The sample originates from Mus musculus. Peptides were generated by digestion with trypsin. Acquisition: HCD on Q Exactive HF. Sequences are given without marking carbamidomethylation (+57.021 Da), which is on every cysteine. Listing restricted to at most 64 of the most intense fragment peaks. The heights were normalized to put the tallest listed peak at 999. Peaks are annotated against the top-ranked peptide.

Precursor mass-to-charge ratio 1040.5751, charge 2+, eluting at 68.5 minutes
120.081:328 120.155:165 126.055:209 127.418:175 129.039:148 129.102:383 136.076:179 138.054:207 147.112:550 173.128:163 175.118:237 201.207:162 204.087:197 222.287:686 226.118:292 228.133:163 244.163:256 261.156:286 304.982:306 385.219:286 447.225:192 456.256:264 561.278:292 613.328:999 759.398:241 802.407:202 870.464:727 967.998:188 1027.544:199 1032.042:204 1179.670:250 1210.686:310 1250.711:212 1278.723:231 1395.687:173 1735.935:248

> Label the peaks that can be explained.
- 147.112: y1
- 261.156: y2
- 561.278: y4
- 802.407: y6
- 1210.686: y10
- 385.219: b3
- 613.328: b5
- 870.464: b7
- 1179.670: b10
- 1278.723: b11
- 129.102: y1-H2O
- 228.133: internal-VQ

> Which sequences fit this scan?
RLDIDEKPLVVQLNWNK
Assignment confidence: 99%

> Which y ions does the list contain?
y1, y2, y4, y6 and y10.

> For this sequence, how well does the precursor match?
The error is -5.8 ppm, given a calculated m/z of 1040.5811.

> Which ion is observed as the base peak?
The peak at m/z 613.328 is the ion b5, which here means the first 5 residues (RLDID), charge 1+.

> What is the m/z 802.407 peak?
You are looking at y6 at m/z 802.407, which corresponds to the last 6 residues (QLNWNK), charge 1+.